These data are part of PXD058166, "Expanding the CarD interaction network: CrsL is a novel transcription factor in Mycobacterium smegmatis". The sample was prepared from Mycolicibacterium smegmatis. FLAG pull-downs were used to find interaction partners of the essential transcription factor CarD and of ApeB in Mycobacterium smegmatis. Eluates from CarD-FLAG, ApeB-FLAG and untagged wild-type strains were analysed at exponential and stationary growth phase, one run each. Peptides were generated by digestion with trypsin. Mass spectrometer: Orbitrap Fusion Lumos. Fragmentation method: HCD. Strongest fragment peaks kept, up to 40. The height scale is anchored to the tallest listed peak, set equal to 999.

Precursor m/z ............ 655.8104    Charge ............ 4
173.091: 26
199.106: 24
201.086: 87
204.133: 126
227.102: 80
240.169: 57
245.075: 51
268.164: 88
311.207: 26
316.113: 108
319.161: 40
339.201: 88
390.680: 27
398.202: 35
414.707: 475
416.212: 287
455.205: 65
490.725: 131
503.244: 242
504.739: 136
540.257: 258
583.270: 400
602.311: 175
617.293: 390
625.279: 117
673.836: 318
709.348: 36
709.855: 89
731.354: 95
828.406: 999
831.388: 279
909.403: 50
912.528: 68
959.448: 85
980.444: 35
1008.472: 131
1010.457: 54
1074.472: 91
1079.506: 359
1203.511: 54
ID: HAKGEEGAEVAPGLAEDMPEVSPDGK
Chance of being right: 99%
Alternatives: none
Precursor error: +0.1 ppm
Explained intensity: 93%
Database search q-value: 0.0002
Protein match: Extracellular solute-binding protein, family protein 5, putative (MSMEG_0643, A0QQ65)
Neutral mass: 2619.212 Da
Order not fixed by the main ion series: H1-A8, P12-G13, G25-K26
Identified fragments: 173.091 [internal AE-CO], 199.106 [internal PE-CO], 201.086 [internal AE], 204.133 [y2], 227.102 [internal PE], 245.075 [internal ED], 268.164 [internal VAP], 316.113 [internal GEE], 319.161 [y3], 339.201 [internal APGL], 390.680 [b8++], 398.202 [y4-H2O], 414.707 [y8++], 416.212 [y4], 455.205 [b9++], 503.244 [y5], 504.739 [b10++], 540.257 [b11++], 583.270 [internal PGLAED], 602.311 [y6], 617.293 [b13++], 625.279 [internal PEVSPD], 673.836 [b14++], 709.348 [b15++], 731.354 [y7], 828.406 [y8], 831.388 [b17++], 909.403 [b9], 959.448 [y9], 1008.472 [b10], 1074.472 [y10], 1079.506 [b11], 1203.511 [y11]